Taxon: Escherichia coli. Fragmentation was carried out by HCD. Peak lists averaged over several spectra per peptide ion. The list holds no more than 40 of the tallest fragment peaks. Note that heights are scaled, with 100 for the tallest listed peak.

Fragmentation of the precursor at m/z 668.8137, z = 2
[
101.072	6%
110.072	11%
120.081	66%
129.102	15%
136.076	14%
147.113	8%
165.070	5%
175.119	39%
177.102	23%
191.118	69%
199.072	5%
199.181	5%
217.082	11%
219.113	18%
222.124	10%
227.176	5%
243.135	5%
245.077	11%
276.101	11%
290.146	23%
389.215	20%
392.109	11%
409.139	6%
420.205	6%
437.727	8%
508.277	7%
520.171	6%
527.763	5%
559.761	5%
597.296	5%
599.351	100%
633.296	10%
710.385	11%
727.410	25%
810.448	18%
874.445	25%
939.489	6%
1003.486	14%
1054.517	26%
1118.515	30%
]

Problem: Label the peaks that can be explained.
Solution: Q immonium = 101.07, F immonium = 120.08, y1 = 175.12, a2 = 191.12, int. N(deam)E-CO = 217.08, b2 = 219.11, int. N(deam)E = 245.08, int. M(ox)Q = 276.10, y2 = 290.15, y3 = 389.22, int. N(deam)EM(ox) = 392.11, y7++ = 437.73, int. N(deam)EM(ox)Q = 520.17, y9-CH4SO++ = 527.76, y9++ = 559.76, y5 = 599.35, y10++ = 633.30, y6-NH3 = 710.39, y6 = 727.41, y7-CH4SO = 810.45, y7 = 874.45, y8-CH4SO = 939.49, y8 = 1003.49, y9-CH4SO = 1054.52, y9 = 1118.52

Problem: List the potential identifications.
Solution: AFN(deam)EM(ox)QPIVDR
Posterior probability: 99%